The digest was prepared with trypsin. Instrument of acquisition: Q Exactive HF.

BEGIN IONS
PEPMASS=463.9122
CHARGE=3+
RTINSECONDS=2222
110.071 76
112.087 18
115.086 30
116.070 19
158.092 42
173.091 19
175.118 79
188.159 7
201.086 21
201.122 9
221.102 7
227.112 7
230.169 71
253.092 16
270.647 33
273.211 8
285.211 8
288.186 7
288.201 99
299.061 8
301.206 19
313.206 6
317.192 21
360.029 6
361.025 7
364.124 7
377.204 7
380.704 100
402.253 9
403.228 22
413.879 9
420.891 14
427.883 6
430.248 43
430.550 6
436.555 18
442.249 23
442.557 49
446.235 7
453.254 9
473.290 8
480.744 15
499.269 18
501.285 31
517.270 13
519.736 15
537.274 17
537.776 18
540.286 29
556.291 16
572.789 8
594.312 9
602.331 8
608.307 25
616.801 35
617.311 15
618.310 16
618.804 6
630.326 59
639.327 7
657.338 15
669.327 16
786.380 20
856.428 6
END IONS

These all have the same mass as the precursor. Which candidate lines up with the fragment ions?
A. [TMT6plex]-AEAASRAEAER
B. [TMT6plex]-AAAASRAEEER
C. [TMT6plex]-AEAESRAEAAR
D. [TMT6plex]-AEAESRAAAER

Option: C; peptide: [TMT6plex]-AEAESRAEAAR. Ion matches (b and y): 6 for A, 3 for B, 13 for C and 10 for D.

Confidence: firm
Interpreted peaks:
112.087,imm(R-NH3)
158.092,y1-NH3
175.118,y1
230.169,intact tag
273.211,a1
301.206,b1
317.192,y3
380.704,y7++
402.253,a2
430.248,b2
446.235,y4
473.290,a3
480.744,y9++
501.285,b3
517.270,y5
537.274,b8++
537.776,b8++ isotope
572.789,b9++
602.331,a4
608.307,b10++
630.326,b4
856.428,b6-NH3